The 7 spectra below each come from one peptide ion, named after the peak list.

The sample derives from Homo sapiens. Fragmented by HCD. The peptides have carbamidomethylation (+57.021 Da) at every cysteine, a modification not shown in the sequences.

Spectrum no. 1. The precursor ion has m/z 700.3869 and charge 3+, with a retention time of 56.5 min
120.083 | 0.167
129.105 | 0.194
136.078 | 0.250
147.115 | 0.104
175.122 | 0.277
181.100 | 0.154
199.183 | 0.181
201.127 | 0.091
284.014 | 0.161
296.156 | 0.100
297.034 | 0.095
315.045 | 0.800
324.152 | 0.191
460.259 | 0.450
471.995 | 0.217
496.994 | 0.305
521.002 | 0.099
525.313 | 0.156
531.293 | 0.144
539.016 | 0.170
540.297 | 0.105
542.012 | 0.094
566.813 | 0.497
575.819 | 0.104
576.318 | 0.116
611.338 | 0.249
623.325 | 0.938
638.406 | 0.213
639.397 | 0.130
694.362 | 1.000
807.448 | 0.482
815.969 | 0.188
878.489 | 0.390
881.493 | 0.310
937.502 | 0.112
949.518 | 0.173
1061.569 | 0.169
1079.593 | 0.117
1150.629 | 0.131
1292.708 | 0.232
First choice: (carb)-VLRIINEPTAAAIAYGLDR (prob. 90%)
Elemental formula: C93H155N27O28; Calculated mass: 2098.1535 Da; Order taken from the database: V1-A10, G16-D18
Ion assignments: y1 at 175.122, y4 at 460.259, y5 at 623.325, y6 at 694.362, y7 at 807.448, y8 at 878.489, y9 at 949.518, internal PTAAAI at 525.313, imm(Y) at 136.078

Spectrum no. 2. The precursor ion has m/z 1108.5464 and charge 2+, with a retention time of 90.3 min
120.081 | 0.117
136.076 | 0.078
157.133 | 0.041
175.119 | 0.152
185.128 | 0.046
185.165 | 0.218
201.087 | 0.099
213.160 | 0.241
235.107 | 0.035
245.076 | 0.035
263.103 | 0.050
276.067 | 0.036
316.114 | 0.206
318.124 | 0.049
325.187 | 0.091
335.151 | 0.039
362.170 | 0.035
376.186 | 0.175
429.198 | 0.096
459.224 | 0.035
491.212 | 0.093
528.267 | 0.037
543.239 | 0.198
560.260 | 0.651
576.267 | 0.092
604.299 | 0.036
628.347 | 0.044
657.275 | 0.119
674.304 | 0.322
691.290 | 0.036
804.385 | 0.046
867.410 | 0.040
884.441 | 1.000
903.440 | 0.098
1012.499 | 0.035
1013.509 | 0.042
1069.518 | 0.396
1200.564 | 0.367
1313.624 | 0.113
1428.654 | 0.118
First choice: VLAEDFLDIMGQPINPQCR (prob. 99%)
Elemental formula: C96H154N26O30S2; Calculated mass: 2215.0766 Da; Organism: Homo sapiens; Order taken from the database: V1-L2, A3-D5, F6-L7, P13-I14, P16-Q17
Ion assignments: y1 at 175.119, y2 at 335.151, y4 at 560.260, y5 at 674.304, y7 at 884.441, y8 at 1012.499, y9 at 1069.518, y10 at 1200.564, y12 at 1428.654, b2 at 213.160, b5 at 528.267, b8 at 903.440, y2-NH3 at 318.124, y4-NH3 at 543.239, y5-NH3 at 657.275, y7-NH3 at 867.410, a2 at 185.165, internal LA-CO at 157.133, internal LA at 185.128, internal AE at 201.087, internal DF-CO at 235.107, internal ED at 245.076, internal DF at 263.103, internal AED at 316.114, internal PIN at 325.187, internal DFL at 376.186, internal LAED at 429.198, internal DFLD at 491.212, imm(F) at 120.081, y8 iso1 at 1013.509

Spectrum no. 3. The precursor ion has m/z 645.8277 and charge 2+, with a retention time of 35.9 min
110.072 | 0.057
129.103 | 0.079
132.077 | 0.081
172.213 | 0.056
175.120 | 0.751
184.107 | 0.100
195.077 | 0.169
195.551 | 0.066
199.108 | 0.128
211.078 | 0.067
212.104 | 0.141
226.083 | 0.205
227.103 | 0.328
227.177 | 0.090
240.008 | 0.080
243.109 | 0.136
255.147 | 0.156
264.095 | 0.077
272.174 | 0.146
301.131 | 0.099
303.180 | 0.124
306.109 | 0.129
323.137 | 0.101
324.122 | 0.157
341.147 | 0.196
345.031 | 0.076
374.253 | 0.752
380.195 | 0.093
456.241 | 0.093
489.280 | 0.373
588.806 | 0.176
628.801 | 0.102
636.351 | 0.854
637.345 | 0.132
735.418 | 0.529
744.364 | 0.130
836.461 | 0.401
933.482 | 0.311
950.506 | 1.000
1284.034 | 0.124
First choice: NPQ(deam)NTVFDAKR (prob. 99%)
Elemental formula: C55H87N17O19; Calculated mass: 1289.6364 Da; Order taken from the database: A9-K10
Ion assignments: y1 at 175.120, y3 at 374.253, y4 at 489.280, y5 at 636.351, y6 at 735.418, y7 at 836.461, y8 at 950.506, y10++ at 588.806, b2 at 212.104, b3 at 341.147, y8-NH3 at 933.482, b2-NH3 at 195.077, b3-H2O at 323.137, b3-NH3 at 324.122, a2 at 184.107, internal PQ(deam)-CO at 199.108, internal PQ(deam) at 227.103

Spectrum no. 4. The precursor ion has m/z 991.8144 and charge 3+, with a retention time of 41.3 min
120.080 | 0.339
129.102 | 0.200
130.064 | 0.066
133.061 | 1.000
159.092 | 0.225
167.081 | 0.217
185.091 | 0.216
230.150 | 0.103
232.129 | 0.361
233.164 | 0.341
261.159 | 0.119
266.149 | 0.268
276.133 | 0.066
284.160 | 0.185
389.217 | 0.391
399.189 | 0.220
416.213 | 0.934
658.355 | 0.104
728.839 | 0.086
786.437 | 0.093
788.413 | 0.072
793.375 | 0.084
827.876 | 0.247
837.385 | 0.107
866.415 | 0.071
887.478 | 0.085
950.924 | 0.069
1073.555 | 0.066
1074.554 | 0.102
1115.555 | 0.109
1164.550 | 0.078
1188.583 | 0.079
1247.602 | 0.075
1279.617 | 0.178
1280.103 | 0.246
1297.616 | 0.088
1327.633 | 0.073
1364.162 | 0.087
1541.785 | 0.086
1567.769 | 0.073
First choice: LFQLM(ox)VEHTPDEESIDWTKIEPSVN (prob. 99%)
Elemental formula: C132H201N31O45S; Calculated mass: 2972.4114 Da; Organism: Homo sapiens; Order taken from the database: L1-F2, L4-T9, P10-D11, E13-I15, K19-E21, P22-S23
Ion assignments: y1 at 133.061, y2 at 232.129, y4 at 416.213, y7 at 786.437, y8 at 887.478, y9 at 1073.555, y10 at 1188.583, b2 at 261.159, b3 at 389.217, b9 at 1115.555, b11 at 1327.633, b12++ at 728.839, b16++ at 950.924, b21++ at 1279.617, y4-NH3 at 399.189, b14-H2O++ at 827.876, a2 at 233.164, internal PS-H2O at 167.081, internal PS at 185.091, internal TK at 230.150, internal PSV-H2O at 266.149, internal FQ at 276.133, internal PSV at 284.160, imm(F) at 120.080, imm(W) at 159.092

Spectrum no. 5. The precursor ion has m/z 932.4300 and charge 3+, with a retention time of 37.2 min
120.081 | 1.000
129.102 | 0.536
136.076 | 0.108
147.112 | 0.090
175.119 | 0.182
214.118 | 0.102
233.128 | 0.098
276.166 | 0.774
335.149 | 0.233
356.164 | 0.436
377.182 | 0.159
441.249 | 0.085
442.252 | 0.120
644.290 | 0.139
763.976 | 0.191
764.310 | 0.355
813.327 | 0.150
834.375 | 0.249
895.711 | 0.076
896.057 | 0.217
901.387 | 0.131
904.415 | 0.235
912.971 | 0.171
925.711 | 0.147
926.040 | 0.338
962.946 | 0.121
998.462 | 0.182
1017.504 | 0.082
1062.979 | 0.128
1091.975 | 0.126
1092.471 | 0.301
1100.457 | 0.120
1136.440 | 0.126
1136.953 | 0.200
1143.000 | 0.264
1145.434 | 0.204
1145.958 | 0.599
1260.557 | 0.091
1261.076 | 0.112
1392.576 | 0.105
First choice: (pyro)-QASLKCEASAVPAPDFEWYRDDTR (prob. 90%)
Elemental formula: C122H179N33O41S; Calculated mass: 2794.2657 Da; Organism: Homo sapiens; Order taken from the database: Q1-K5, S9-V11, P12-D15, F16-D22
Ion assignments: y1 at 175.119, y2 at 276.166, y9++ at 644.290, y13++ at 834.375, y16++ at 962.946, y17++ at 998.462, y18++ at 1062.979, y19++ at 1143.000, b22++ at 1260.557, imm(F) at 120.081, imm(Y) at 136.076

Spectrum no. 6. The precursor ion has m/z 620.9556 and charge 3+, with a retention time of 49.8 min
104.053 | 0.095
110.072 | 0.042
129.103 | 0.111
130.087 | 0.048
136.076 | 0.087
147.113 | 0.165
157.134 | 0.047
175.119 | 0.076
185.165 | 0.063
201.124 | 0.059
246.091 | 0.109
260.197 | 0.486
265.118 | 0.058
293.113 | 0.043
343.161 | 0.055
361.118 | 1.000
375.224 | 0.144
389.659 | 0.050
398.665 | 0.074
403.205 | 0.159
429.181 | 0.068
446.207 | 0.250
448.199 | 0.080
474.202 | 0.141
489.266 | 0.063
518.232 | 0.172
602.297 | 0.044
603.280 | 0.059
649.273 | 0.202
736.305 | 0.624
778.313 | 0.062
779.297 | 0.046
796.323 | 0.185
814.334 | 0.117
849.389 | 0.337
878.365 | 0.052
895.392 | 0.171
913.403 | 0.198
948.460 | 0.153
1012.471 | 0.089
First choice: QSHASDTSVVLSMDNNR (prob. 99%)
Elemental formula: C73H121N25O30S; Calculated mass: 1859.8432 Da; Organism: Homo sapiens; Order taken from the database: Q1-S8
Ion assignments: y1 at 175.119, y3 at 403.205, y4 at 518.232, y5 at 649.273, y6 at 736.305, y7 at 849.389, y8 at 948.460, b8 at 814.334, b9 at 913.403, b10 at 1012.471, b8-H2O at 796.323, b8-H2O++ at 398.665, b9-H2O at 895.392, b9-H2O++ at 448.199, internal LS at 201.124, internal MDN at 361.118, imm(M) at 104.053, imm(H) at 110.072

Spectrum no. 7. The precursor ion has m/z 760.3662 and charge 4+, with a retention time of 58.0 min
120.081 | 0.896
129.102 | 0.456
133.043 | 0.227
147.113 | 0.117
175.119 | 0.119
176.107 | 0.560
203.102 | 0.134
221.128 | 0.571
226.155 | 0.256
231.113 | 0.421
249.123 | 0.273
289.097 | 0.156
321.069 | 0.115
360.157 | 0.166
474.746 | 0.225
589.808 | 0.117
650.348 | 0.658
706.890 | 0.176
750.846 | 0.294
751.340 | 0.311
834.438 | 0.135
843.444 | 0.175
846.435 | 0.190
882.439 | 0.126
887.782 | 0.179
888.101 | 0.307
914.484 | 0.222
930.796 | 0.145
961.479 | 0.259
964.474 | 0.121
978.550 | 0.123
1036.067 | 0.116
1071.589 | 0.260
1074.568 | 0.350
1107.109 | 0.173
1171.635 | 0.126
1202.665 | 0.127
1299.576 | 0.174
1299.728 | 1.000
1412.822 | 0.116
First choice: FTECCQAADKAACLLPKLDELRDEGK (prob. 90%)
Elemental formula: C127H208N36O44S3; Calculated mass: 3037.4307 Da; Organism: Homo sapiens; Order taken from the database: C4-D9, C13-L14, P16-D19, E20-G25
Ion assignments: y1 at 147.113, y7 at 846.435, y11++ at 650.348, y12++ at 706.890, y14++ at 843.444, y16++ at 914.484, y17++ at 978.550, y23+++ at 887.782, y24+++ at 930.796, y25+++ at 964.474, b2 at 249.123, y1-H2O at 129.102, y14-H2O++ at 834.438, b2-H2O at 231.113, b3-H2O at 360.157, a2 at 221.128, internal PK at 226.155, internal CQ at 289.097, internal CC at 321.069, imm(F) at 120.081, imm(C(cam)) at 133.043